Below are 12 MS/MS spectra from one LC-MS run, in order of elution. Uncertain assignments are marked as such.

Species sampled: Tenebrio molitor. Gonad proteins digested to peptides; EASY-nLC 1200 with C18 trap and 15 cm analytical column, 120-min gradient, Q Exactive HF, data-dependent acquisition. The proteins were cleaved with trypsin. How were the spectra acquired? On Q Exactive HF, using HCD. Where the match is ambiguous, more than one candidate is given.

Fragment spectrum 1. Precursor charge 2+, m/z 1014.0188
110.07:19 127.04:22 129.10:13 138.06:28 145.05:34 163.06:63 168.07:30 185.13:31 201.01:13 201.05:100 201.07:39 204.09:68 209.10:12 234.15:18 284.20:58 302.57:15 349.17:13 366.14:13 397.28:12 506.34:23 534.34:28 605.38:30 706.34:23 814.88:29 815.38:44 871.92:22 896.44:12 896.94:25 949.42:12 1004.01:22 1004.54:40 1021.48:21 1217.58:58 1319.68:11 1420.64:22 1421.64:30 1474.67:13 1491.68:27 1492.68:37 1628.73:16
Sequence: ALVIHAGEDDLGKGGKDDSK isolated at M+2, 90%
Assignments: y2 at 234.15, y3 at 349.17, y7 at 706.34, y10 at 1004.54, y14 at 1420.64, y15 at 1491.68, y16 at 1628.73, y16++ at 814.88, b2 at 185.13, b3 at 284.20, b4 at 397.28, b5 at 534.34, b6 at 605.38, b10 at 1021.48, b13 at 1319.68, b18++ at 896.44, y1-H2O at 129.10, y12-NH3 at 1217.58, y15-NH3 at 1474.67, a5 at 506.34, parent-H2O++ at 1004.01, int HA at 209.10, imm. H at 110.07, y16++ M+1 at 815.38, b18++ M+1 at 896.94, y14 M+1 at 1421.64, y15 M+1 at 1492.68

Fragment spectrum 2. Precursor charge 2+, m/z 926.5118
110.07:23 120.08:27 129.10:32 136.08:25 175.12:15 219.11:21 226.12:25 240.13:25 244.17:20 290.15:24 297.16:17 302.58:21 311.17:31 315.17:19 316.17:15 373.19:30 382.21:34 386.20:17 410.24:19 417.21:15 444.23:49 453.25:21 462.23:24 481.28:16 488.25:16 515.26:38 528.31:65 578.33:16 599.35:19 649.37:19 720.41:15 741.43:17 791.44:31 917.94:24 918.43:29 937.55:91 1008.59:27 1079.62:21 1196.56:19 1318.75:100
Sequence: FAATAAPAAAAPVAAAPAAAAK isolated at M+1, 90%
Assignments: y6 at 528.31, y7 at 599.35, y9 at 741.43, y11 at 937.55, y12 at 1008.59, y13 at 1079.62, y16 at 1318.75, b2 at 219.11, b3 at 290.15, b5 at 462.23, y1-H2O at 129.10, b4-H2O at 373.19, b5-H2O at 444.23, b6-H2O at 515.26, int AAP at 240.13, int AAPA at 311.17, int AATA at 315.17, int PAAAA at 382.21, int PVAAA at 410.24, imm. F at 120.08

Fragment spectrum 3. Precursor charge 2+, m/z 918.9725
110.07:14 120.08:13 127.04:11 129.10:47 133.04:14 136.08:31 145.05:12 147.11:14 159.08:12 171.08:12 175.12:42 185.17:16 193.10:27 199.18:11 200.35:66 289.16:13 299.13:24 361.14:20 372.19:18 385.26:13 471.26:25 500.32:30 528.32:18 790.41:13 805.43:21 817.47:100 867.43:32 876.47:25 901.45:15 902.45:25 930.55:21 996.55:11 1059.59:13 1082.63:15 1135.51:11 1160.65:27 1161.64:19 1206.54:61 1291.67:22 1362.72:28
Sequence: SASDIAMTELPPTHPIR isolated at M+1, 99%
Assignments: y1 at 175.12, y3 at 385.26, y7 at 817.47, y8 at 930.55, y9 at 1059.59, y10 at 1160.65, y11 at 1291.67, y12 at 1362.72, b2 at 159.08, b4 at 361.14, imm. H at 110.07

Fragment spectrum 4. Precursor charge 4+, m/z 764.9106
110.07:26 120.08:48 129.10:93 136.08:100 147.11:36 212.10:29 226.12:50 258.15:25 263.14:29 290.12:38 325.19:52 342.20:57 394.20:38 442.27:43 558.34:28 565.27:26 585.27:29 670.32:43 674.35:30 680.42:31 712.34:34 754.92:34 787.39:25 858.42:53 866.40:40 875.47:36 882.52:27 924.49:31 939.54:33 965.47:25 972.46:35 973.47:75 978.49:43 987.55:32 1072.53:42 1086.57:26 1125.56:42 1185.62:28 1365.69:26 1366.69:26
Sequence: ALHDHNVFLEGTLLKPNMVTAGQSHPVK isolated at M+3, 60%
Assignments: y1 at 147.11, y9 at 924.49, y13 at 1365.69, y25++ at 1366.69, b7 at 787.39, b7++ at 394.20, y1-H2O at 129.10, y13-H2O++ at 674.35, b6-H2O at 670.32, imm. H at 110.07, imm. F at 120.08

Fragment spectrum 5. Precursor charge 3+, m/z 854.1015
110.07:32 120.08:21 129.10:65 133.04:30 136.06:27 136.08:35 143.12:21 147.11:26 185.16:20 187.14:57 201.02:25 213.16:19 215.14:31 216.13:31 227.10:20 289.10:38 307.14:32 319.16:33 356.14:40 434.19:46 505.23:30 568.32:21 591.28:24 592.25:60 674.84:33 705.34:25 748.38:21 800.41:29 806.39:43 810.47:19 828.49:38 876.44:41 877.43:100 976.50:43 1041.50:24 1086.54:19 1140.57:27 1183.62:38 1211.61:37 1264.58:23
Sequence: TLSKPVTTPEEIC(cam)QVATISAN(deam)GDK, 99%
Assignments: y1 at 147.11, y3 at 319.16, y4 at 434.19, y5 at 505.23, y7 at 705.34, y8 at 806.39, y9 at 877.43, y10 at 976.50, y12 at 1264.58, b2 at 215.14, b8 at 828.49, b11 at 1183.62, y1-H2O at 129.10, y11-H2O at 1086.54, b8-H2O at 810.47, a2 at 187.14, int SK at 216.13, int PE at 227.10, int C(cam)Q at 289.10, imm. C(cam) at 133.04

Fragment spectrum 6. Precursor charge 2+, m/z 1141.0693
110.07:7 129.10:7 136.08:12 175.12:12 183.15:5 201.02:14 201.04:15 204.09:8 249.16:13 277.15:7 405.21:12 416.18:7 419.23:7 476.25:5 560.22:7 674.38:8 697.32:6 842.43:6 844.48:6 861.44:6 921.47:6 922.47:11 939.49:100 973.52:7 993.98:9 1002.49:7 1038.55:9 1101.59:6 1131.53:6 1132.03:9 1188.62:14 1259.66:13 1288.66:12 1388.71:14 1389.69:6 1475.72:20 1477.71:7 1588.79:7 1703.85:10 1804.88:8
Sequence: YIQATDLSEASQEAVEEKLR isolated at M+1, 99%
Assignments: y1 at 175.12, y5 at 674.38, y7 at 844.48, y8 at 973.52, y9 at 1101.59, y10 at 1188.62, y11 at 1259.66, y12 at 1388.71, y13 at 1475.72, y14 at 1588.79, y15 at 1703.85, y16 at 1804.88, y18++ at 1002.49, b2 at 277.15, b3 at 405.21, b4 at 476.25, y18-NH3++ at 993.98, a2 at 249.16, imm. Y at 136.08

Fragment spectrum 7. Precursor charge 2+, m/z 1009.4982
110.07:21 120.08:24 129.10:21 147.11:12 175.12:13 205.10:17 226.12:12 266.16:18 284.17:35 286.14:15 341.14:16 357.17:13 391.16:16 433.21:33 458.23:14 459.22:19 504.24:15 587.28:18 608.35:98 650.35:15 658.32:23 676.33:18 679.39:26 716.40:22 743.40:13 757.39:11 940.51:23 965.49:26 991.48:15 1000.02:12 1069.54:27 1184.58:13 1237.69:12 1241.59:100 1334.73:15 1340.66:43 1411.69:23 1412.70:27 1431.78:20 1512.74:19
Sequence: FGLDATAVGDEGGFAPNIHK isolated at M+2, 99%
Assignments: y1 at 147.11, y2 at 284.17, y5 at 608.35, y6 at 679.39, y9 at 940.51, y10 at 1069.54, y11 at 1184.58, y12 at 1241.59, y13 at 1340.66, y14 at 1411.69, y15 at 1512.74, b2 at 205.10, b4 at 433.21, b5 at 504.24, b7 at 676.33, y1-H2O at 129.10, y2-H2O at 266.16, b6-H2O at 587.28, b7-H2O at 658.32, b8-H2O at 757.39, int GLD at 286.14, int EGGF at 391.16, imm. H at 110.07, imm. F at 120.08, y14 M+1 at 1412.70

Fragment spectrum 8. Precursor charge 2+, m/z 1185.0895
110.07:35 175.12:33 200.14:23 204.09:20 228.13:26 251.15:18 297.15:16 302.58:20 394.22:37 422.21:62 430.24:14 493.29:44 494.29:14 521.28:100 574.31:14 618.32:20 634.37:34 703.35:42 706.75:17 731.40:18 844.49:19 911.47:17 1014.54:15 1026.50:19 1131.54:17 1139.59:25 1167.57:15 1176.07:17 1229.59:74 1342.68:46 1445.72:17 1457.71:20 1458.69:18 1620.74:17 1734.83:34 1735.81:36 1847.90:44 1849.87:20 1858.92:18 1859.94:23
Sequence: GVQHVINYDLPNSIDEYVHR isolated at M+1, 99%
Assignments: y1 at 175.12, y4 at 574.31, y5 at 703.35, y10 at 1229.59, y11 at 1342.68, y12 at 1457.71, y14 at 1734.83, y15 at 1847.90, b4 at 422.21, b5 at 521.28, b6 at 634.37, b8 at 911.47, b9 at 1026.50, b10 at 1139.59, y3-NH3 at 394.22, a5 at 493.29, parent-NH3++ at 1176.07, int VQ-CO at 200.14, int VQ at 228.13, imm. H at 110.07

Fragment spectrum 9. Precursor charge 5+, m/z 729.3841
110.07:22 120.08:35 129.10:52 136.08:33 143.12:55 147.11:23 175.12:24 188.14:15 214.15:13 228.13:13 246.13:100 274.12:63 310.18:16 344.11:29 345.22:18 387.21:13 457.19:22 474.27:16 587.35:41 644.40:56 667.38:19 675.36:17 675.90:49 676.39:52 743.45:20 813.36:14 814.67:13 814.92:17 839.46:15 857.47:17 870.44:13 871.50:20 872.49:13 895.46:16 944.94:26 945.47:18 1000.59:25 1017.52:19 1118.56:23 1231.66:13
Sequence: C(cam)IIPNELKQPGVIDSHLVMHQLTC(cam)NGVLEGIR isolated at M+2, 90%
Assignments: y1 at 175.12, y3 at 345.22, y4 at 474.27, y5 at 587.35, y7 at 743.45, y8 at 857.47, y9 at 1017.52, y10 at 1118.56, y11 at 1231.66, b2 at 274.12, b3 at 387.21, b12++ at 675.36, y8-H2O at 839.46, a2 at 246.13, imm. H at 110.07

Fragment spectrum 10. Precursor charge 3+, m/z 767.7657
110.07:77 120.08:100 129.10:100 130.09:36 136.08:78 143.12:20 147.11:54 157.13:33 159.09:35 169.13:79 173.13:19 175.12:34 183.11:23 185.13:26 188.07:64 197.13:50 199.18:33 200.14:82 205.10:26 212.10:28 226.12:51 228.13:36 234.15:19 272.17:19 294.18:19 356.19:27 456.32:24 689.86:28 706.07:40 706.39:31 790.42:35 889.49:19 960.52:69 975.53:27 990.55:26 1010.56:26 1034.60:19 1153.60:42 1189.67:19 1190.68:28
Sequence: LAPVYDELGEKLKDEAVAIVK isolated at M+1, 60%
Assignments: y1 at 147.11, y17++ at 960.52, b2 at 185.13, y1-H2O at 129.10, y1-NH3 at 130.09, a2 at 157.13, imm. Y at 136.08

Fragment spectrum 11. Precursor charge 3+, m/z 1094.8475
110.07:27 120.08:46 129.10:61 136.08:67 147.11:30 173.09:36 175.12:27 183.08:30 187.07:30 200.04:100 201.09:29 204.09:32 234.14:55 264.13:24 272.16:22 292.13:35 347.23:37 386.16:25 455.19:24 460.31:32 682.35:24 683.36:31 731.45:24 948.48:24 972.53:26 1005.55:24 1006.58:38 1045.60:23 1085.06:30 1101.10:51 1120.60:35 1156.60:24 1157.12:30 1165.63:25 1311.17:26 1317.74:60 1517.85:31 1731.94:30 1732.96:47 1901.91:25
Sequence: EAEGC(cam)DC(cam)MQGFQLTHSLGGGTGSGLGTLLISK isolated at M+1, 85%
Assignments: y1 at 147.11, y2 at 234.14, y3 at 347.23, y4 at 460.31, y15 at 1317.74, y17 at 1517.85, y23++ at 1101.10, b2 at 201.09, y1-H2O at 129.10, b2-H2O at 183.08, a2 at 173.09, int LGT at 272.16, imm. H at 110.07, imm. F at 120.08

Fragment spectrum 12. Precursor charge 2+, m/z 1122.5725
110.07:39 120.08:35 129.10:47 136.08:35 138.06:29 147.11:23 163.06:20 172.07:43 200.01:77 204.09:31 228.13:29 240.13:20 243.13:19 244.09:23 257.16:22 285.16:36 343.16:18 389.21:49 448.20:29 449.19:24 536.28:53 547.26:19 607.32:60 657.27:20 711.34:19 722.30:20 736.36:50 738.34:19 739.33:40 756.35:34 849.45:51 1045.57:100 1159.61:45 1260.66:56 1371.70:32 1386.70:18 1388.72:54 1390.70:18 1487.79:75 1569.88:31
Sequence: GNLEDQVVQTNPVLEAFGNAK isolated at M+1, 99%
Assignments: y1 at 147.11, y4 at 389.21, y5 at 536.28, y6 at 607.32, y7 at 736.36, y8 at 849.45, y10 at 1045.57, y11 at 1159.61, y12 at 1260.66, y13 at 1388.72, y14 at 1487.79, b2 at 172.07, b3 at 285.16, b7 at 756.35, y1-H2O at 129.10, y13-NH3 at 1371.70, b7-H2O at 738.34, b7-NH3 at 739.33, a3 at 257.16, int NL at 228.13, int LE at 243.13, int DQ at 244.09, int DQV at 343.16, imm. F at 120.08